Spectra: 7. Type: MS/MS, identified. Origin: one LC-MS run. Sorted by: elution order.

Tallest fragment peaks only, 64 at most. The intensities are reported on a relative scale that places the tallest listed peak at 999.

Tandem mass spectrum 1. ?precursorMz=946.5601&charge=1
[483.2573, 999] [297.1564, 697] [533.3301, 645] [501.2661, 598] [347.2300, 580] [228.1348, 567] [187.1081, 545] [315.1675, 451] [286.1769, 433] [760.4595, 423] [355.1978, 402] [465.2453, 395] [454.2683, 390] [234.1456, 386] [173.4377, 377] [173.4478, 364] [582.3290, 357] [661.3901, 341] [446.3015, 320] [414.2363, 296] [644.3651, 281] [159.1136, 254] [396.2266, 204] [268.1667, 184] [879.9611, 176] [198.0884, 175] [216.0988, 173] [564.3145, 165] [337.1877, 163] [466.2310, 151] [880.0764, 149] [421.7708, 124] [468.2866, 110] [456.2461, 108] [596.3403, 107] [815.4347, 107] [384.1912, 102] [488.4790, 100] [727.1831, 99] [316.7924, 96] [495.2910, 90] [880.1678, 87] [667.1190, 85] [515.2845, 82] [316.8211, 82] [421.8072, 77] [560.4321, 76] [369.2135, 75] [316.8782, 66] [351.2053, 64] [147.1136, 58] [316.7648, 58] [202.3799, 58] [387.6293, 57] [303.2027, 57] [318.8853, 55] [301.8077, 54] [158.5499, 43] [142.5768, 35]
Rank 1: SVVQSVLSK
Confidence: 99%
Annotation:
[483.2573, 999][b5-H2O] [297.1564, 697][internal VQS-H2O] [533.3301, 645][y5] [501.2661, 598][b5] [347.2300, 580][y3] [228.1348, 567][internal VQ] [187.1081, 545][b2] [315.1675, 451][internal VQS] [286.1769, 433][b3] [760.4595, 423][y7] [355.1978, 402][n/a] [465.2453, 395][n/a] [454.2683, 390][n/a] [234.1456, 386][y2] [173.4377, 377][n/a] [173.4478, 364][n/a] [582.3290, 357][b6-H2O] [661.3901, 341][y6] [446.3015, 320][y4] [414.2363, 296][b4] [644.3651, 281][y6-NH3] [159.1136, 254][a2] [396.2266, 204][b4-H2O] [268.1667, 184][n/a] [879.9611, 176][n/a] [198.0884, 175][internal QS-H2O] [216.0988, 173][internal QS] [564.3145, 165][n/a] [337.1877, 163][n/a] [466.2310, 151][n/a] [880.0764, 149][n/a] [421.7708, 124][n/a] [468.2866, 110][n/a] [456.2461, 108][n/a] [596.3403, 107][n/a] [815.4347, 107][n/a] [384.1912, 102][n/a] [488.4790, 100][n/a] [727.1831, 99][n/a] [316.7924, 96][n/a] [495.2910, 90][n/a] [880.1678, 87][n/a] [667.1190, 85][n/a] [515.2845, 82][n/a] [316.8211, 82][n/a] [421.8072, 77][n/a] [560.4321, 76][n/a] [369.2135, 75][n/a] [316.8782, 66][n/a] [351.2053, 64][n/a] [147.1136, 58][y1] [316.7648, 58][n/a] [202.3799, 58][n/a] [387.6293, 57][n/a] [303.2027, 57][n/a] [318.8853, 55][n/a] [301.8077, 54][n/a] [158.5499, 43][n/a] [142.5768, 35][n/a]

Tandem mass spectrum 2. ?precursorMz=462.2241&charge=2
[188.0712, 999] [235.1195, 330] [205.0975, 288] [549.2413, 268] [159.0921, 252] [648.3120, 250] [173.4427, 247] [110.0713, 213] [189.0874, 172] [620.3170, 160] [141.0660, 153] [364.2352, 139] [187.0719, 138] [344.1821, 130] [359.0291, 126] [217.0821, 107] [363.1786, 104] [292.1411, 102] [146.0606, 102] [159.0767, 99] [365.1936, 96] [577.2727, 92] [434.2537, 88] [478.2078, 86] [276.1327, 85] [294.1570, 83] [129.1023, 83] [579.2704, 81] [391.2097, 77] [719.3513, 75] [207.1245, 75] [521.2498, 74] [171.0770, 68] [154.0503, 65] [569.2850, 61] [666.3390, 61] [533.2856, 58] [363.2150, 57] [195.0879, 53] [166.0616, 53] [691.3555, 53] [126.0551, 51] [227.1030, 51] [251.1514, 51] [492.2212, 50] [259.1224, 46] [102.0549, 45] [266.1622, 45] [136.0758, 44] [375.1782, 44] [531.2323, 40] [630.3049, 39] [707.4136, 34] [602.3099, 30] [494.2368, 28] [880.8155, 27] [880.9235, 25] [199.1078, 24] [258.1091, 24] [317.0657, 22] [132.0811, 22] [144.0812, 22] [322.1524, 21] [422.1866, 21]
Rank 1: ADAPHGVAW
Confidence: 99%
Annotation:
[188.0712, 999][n/a] [235.1195, 330][n/a] [205.0975, 288][y1] [549.2413, 268][b6] [159.0921, 252][imm W] [648.3120, 250][b7] [173.4427, 247][n/a] [110.0713, 213][imm H] [189.0874, 172][n/a] [620.3170, 160][a7] [141.0660, 153][n/a] [364.2352, 139][n/a] [187.0719, 138][b2] [344.1821, 130][n/a] [359.0291, 126][n/a] [217.0821, 107][n/a] [363.1786, 104][internal APHG] [292.1411, 102][internal PHG] [146.0606, 102][n/a] [159.0767, 99][a2] [365.1936, 96][internal HGVA] [577.2727, 92][n/a] [434.2537, 88][n/a] [478.2078, 86][n/a] [276.1327, 85][y2] [294.1570, 83][internal HGV] [129.1023, 83][n/a] [579.2704, 81][n/a] [391.2097, 77][internal PHGV] [719.3513, 75][b8] [207.1245, 75][n/a] [521.2498, 74][a6] [171.0770, 68][n/a] [154.0503, 65][n/a] [569.2850, 61][y5] [666.3390, 61][y6] [533.2856, 58][n/a] [363.2150, 57][n/a] [195.0879, 53][n/a] [166.0616, 53][n/a] [691.3555, 53][a8] [126.0551, 51][n/a] [227.1030, 51][n/a] [251.1514, 51][n/a] [492.2212, 50][b5] [259.1224, 46][n/a] [102.0549, 45][n/a] [266.1622, 45][n/a] [136.0758, 44][n/a] [375.1782, 44][n/a] [531.2323, 40][b6-H2O] [630.3049, 39][b7-H2O] [707.4136, 34][n/a] [602.3099, 30][n/a] [494.2368, 28][n/a] [880.8155, 27][n/a] [880.9235, 25][n/a] [199.1078, 24][n/a] [258.1091, 24][b3] [317.0657, 22][n/a] [132.0811, 22][n/a] [144.0812, 22][n/a] [322.1524, 21][n/a] [422.1866, 21][n/a]

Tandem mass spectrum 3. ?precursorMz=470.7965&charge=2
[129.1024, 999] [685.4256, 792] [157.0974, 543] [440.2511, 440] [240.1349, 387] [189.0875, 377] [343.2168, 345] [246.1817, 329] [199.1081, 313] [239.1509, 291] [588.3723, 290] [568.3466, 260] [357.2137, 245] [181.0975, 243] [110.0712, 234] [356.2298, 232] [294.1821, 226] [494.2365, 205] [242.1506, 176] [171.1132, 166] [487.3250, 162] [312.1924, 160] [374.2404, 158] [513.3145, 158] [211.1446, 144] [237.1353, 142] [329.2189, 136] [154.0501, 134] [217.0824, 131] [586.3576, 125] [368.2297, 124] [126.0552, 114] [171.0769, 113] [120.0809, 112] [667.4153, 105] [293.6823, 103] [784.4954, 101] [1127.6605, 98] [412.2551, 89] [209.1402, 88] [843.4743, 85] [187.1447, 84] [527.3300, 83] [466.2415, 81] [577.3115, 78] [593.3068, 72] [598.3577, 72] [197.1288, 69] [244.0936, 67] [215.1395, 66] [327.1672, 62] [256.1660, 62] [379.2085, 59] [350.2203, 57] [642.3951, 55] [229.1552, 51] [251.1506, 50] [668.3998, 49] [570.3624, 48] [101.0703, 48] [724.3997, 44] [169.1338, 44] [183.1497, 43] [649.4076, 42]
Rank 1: GVVPTIQKV
Confidence: 99%
Annotation:
[129.1024, 999][a2] [685.4256, 792][y6] [157.0974, 543][b2] [440.2511, 440][internal PTIQ] [240.1349, 387][n/a] [189.0875, 377][n/a] [343.2168, 345][y6²⁺] [246.1817, 329][y2] [199.1081, 313][n/a] [239.1509, 291][n/a] [588.3723, 290][y5] [568.3466, 260][internal PTIQK] [357.2137, 245][y3-NH3] [181.0975, 243][n/a] [110.0712, 234][n/a] [356.2298, 232][y3-H2O] [294.1821, 226][internal PTI-H2O] [494.2365, 205][n/a] [242.1506, 176][n/a] [171.1132, 166][n/a] [487.3250, 162][y4] [312.1924, 160][internal PTI] [374.2404, 158][y3] [513.3145, 158][n/a] [211.1446, 144][n/a] [237.1353, 142][n/a] [329.2189, 136][n/a] [154.0501, 134][n/a] [217.0824, 131][n/a] [586.3576, 125][n/a] [368.2297, 124][n/a] [126.0552, 114][n/a] [171.0769, 113][n/a] [120.0809, 112][n/a] [667.4153, 105][y6-H2O] [293.6823, 103][n/a] [784.4954, 101][y7] [1127.6605, 98][n/a] [412.2551, 89][b8²⁺] [209.1402, 88][n/a] [843.4743, 85][n/a] [187.1447, 84][n/a] [527.3300, 83][n/a] [466.2415, 81][n/a] [577.3115, 78][n/a] [593.3068, 72][n/a] [598.3577, 72][n/a] [197.1288, 69][n/a] [244.0936, 67][n/a] [215.1395, 66][n/a] [327.1672, 62][n/a] [256.1660, 62][b3] [379.2085, 59][n/a] [350.2203, 57][n/a] [642.3951, 55][n/a] [229.1552, 51][y2-NH3] [251.1506, 50][n/a] [668.3998, 49][y6-NH3] [570.3624, 48][y5-H2O] [101.0703, 48][imm Q] [724.3997, 44][n/a] [169.1338, 44][n/a] [183.1497, 43][n/a] [649.4076, 42][n/a]

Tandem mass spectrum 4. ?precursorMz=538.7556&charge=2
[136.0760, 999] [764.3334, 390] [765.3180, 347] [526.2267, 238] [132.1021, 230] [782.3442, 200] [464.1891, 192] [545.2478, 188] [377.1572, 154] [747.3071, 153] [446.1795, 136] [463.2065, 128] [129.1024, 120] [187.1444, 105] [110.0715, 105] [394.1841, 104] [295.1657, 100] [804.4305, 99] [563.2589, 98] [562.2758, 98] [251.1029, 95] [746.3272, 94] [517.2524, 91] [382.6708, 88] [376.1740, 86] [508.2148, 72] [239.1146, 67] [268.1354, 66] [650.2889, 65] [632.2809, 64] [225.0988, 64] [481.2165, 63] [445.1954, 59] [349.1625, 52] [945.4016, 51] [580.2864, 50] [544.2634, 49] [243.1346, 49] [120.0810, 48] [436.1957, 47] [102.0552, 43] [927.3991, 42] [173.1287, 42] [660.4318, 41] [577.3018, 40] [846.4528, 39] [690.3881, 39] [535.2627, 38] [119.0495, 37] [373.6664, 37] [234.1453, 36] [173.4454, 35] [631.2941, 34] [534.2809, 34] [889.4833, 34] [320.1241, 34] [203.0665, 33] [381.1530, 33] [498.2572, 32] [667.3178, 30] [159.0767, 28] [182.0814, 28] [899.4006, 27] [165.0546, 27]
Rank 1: QQHSVSDYL
Confidence: 99%
Annotation:
[136.0760, 999][imm Y] [764.3334, 390][b7-H2O] [765.3180, 347][b7-NH3] [526.2267, 238][n/a] [132.1021, 230][y1] [782.3442, 200][b7] [464.1891, 192][b4-NH3] [545.2478, 188][n/a] [377.1572, 154][b3-NH3] [747.3071, 153][n/a] [446.1795, 136][n/a] [463.2065, 128][b4-H2O] [129.1024, 120][n/a] [187.1444, 105][n/a] [110.0715, 105][imm H] [394.1841, 104][b3] [295.1657, 100][y2] [804.4305, 99][n/a] [563.2589, 98][b5-NH3] [562.2758, 98][b5-H2O] [251.1029, 95][n/a] [746.3272, 94][n/a] [517.2524, 91][n/a] [382.6708, 88][b7-H2O²⁺] [376.1740, 86][b3-H2O] [508.2148, 72][n/a] [239.1146, 67][b2-H2O] [268.1354, 66][n/a] [650.2889, 65][b6-NH3] [632.2809, 64][n/a] [225.0988, 64][internal HS] [481.2165, 63][b4] [445.1954, 59][n/a] [349.1625, 52][n/a] [945.4016, 51][b8] [580.2864, 50][b5] [544.2634, 49][n/a] [243.1346, 49][n/a] [120.0810, 48][n/a] [436.1957, 47][n/a] [102.0552, 43][n/a] [927.3991, 42][b8-H2O] [173.1287, 42][n/a] [660.4318, 41][n/a] [577.3018, 40][n/a] [846.4528, 39][n/a] [690.3881, 39][n/a] [535.2627, 38][n/a] [119.0495, 37][n/a] [373.6664, 37][n/a] [234.1453, 36][n/a] [173.4454, 35][n/a] [631.2941, 34][n/a] [534.2809, 34][n/a] [889.4833, 34][n/a] [320.1241, 34][n/a] [203.0665, 33][internal SD] [381.1530, 33][n/a] [498.2572, 32][n/a] [667.3178, 30][b6] [159.0767, 28][n/a] [182.0814, 28][n/a] [899.4006, 27][n/a] [165.0546, 27][n/a]

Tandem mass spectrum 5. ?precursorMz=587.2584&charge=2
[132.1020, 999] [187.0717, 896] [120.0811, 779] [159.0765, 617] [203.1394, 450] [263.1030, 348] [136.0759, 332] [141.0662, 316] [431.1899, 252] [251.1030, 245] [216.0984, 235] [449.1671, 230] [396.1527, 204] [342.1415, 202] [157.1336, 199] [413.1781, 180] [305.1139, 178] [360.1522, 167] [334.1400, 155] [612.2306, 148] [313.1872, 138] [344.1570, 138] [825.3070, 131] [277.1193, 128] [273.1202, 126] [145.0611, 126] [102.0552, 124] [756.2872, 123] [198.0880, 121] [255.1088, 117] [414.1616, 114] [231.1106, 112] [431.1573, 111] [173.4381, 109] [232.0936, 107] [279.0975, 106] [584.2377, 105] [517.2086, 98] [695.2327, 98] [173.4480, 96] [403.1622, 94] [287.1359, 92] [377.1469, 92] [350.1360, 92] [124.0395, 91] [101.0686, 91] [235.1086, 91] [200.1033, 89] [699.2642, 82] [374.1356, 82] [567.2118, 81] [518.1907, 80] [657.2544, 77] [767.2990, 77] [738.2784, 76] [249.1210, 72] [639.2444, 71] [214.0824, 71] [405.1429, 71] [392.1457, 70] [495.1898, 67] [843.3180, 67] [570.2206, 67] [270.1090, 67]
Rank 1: GEFDYSGSQAI
Confidence: 99%
Annotation:
[132.1020, 999][y1] [187.0717, 896][b2] [120.0811, 779][imm F] [159.0765, 617][a2] [203.1394, 450][y2] [263.1030, 348][internal FD] [136.0759, 332][imm Y] [141.0662, 316][n/a] [431.1899, 252][n/a] [251.1030, 245][internal YS] [216.0984, 235][internal SQ] [449.1671, 230][b4] [396.1527, 204][n/a] [342.1415, 202][n/a] [157.1336, 199][n/a] [413.1781, 180][n/a] [305.1139, 178][n/a] [360.1522, 167][internal SGSQ] [334.1400, 155][b3] [612.2306, 148][b5] [313.1872, 138][y3-H2O] [344.1570, 138][internal GSQA] [825.3070, 131][b8-H2O] [277.1193, 128][internal EF] [273.1202, 126][internal GSQ] [145.0611, 126][internal SG] [102.0552, 124][imm E] [756.2872, 123][b7] [198.0880, 121][internal SQ-H2O] [255.1088, 117][internal GSQ-H2O] [414.1616, 114][n/a] [231.1106, 112][n/a] [431.1573, 111][b4-H2O] [173.4381, 109][n/a] [232.0936, 107][internal SGS] [279.0975, 106][internal DY] [584.2377, 105][a5] [517.2086, 98][n/a] [695.2327, 98][n/a] [173.4480, 96][n/a] [403.1622, 94][n/a] [287.1359, 92][internal SQA] [377.1469, 92][n/a] [350.1360, 92][n/a] [124.0395, 91][n/a] [101.0686, 91][n/a] [235.1086, 91][internal FD-CO] [200.1033, 89][internal QA] [699.2642, 82][b6] [374.1356, 82][internal EFD-H2O] [567.2118, 81][n/a] [518.1907, 80][n/a] [657.2544, 77][n/a] [767.2990, 77][n/a] [738.2784, 76][b7-H2O] [249.1210, 72][n/a] [639.2444, 71][n/a] [214.0824, 71][internal SGS-H2O] [405.1429, 71][n/a] [392.1457, 70][internal EFD] [495.1898, 67][n/a] [843.3180, 67][b8] [570.2206, 67][n/a] [270.1090, 67][n/a]

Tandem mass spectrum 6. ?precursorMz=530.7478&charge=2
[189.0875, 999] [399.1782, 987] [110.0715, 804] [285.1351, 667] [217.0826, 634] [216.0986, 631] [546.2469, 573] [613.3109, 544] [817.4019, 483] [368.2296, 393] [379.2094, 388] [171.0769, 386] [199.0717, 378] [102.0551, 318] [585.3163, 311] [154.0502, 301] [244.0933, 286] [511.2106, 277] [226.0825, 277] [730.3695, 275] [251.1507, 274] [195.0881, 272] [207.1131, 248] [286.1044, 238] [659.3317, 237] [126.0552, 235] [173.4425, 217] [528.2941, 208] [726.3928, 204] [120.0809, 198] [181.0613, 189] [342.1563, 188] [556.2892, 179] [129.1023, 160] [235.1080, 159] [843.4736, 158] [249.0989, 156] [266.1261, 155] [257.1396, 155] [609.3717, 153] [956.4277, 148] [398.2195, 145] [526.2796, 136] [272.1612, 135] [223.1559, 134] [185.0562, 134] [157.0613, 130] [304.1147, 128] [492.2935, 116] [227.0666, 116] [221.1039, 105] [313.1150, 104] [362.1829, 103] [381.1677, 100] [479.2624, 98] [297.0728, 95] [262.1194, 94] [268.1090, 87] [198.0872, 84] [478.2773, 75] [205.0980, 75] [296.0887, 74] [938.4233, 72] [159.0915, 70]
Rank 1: NESAIFHGW
Confidence: 99%
Annotation:
[189.0875, 999][n/a] [399.1782, 987][y3] [110.0715, 804][imm H] [285.1351, 667][n/a] [217.0826, 634][n/a] [216.0986, 631][a2] [546.2469, 573][y4] [613.3109, 544][n/a] [817.4019, 483][y7] [368.2296, 393][n/a] [379.2094, 388][n/a] [171.0769, 386][n/a] [199.0717, 378][n/a] [102.0551, 318][imm E] [585.3163, 311][n/a] [154.0502, 301][n/a] [244.0933, 286][b2] [511.2106, 277][n/a] [226.0825, 277][b2-H2O] [730.3695, 275][y6] [251.1507, 274][n/a] [195.0881, 272][n/a] [207.1131, 248][n/a] [286.1044, 238][n/a] [659.3317, 237][y5] [126.0552, 235][n/a] [173.4425, 217][n/a] [528.2941, 208][n/a] [726.3928, 204][n/a] [120.0809, 198][imm F] [181.0613, 189][n/a] [342.1563, 188][internal FHG] [556.2892, 179][n/a] [129.1023, 160][n/a] [235.1080, 159][n/a] [843.4736, 158][n/a] [249.0989, 156][n/a] [266.1261, 155][n/a] [257.1396, 155][n/a] [609.3717, 153][n/a] [956.4277, 148][n/a] [398.2195, 145][internal IFH] [526.2796, 136][n/a] [272.1612, 135][internal SAI] [223.1559, 134][n/a] [185.0562, 134][n/a] [157.0613, 130][n/a] [304.1147, 128][n/a] [492.2935, 116][n/a] [227.0666, 116][b2-NH3] [221.1039, 105][n/a] [313.1150, 104][b3-H2O] [362.1829, 103][n/a] [381.1677, 100][y3-H2O] [479.2624, 98][n/a] [297.0728, 95][n/a] [262.1194, 94][y2] [268.1090, 87][n/a] [198.0872, 84][n/a] [478.2773, 75][n/a] [205.0980, 75][y1] [296.0887, 74][n/a] [938.4233, 72][n/a] [159.0915, 70][imm W]

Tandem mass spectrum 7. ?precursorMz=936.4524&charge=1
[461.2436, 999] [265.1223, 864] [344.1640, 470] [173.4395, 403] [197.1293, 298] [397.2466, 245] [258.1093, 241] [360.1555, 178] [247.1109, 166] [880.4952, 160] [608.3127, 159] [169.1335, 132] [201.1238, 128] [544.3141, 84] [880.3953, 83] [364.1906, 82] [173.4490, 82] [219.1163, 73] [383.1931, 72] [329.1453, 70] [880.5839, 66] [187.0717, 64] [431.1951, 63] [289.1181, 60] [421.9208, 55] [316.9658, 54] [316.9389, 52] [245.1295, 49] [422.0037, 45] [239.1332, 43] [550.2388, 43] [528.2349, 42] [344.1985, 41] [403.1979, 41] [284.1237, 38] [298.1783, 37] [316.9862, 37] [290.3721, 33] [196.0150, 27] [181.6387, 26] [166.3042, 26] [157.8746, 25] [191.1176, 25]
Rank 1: GEAAFPVM[Oxidation]V
Confidence: 99%
Annotation:
[461.2436, 999][y4] [265.1223, 864][y2] [344.1640, 470][internal PVM[Oxidation]] [173.4395, 403][n/a] [197.1293, 298][internal PV] [397.2466, 245][y4-CH4SO] [258.1093, 241][b3] [360.1555, 178][n/a] [247.1109, 166][y2-H2O] [880.4952, 160][n/a] [608.3127, 159][y5] [169.1335, 132][internal PV-CO] [201.1238, 128][y2-CH4SO] [544.3141, 84][y5-CH4SO] [880.3953, 83][n/a] [364.1906, 82][y3] [173.4490, 82][n/a] [219.1163, 73][n/a] [383.1931, 72][n/a] [329.1453, 70][b4] [880.5839, 66][n/a] [187.0717, 64][b2] [431.1951, 63][n/a] [289.1181, 60][n/a] [421.9208, 55][n/a] [316.9658, 54][n/a] [316.9389, 52][n/a] [245.1295, 49][internal FP] [422.0037, 45][n/a] [239.1332, 43][n/a] [550.2388, 43][n/a] [528.2349, 42][n/a] [344.1985, 41][internal FPV] [403.1979, 41][n/a] [284.1237, 38][n/a] [298.1783, 37][n/a] [316.9862, 37][n/a] [290.3721, 33][n/a] [196.0150, 27][n/a] [181.6387, 26][n/a] [166.3042, 26][n/a] [157.8746, 25][n/a] [191.1176, 25][n/a]

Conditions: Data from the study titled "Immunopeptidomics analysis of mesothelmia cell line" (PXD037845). The sample was prepared from Homo sapiens. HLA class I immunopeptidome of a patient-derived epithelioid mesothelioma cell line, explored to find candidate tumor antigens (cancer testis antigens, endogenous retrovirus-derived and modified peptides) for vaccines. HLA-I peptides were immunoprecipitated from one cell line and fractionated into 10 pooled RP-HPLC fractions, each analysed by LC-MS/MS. Sample preparation did not include digestion with a protease. Mass spectrometer: Orbitrap Fusion.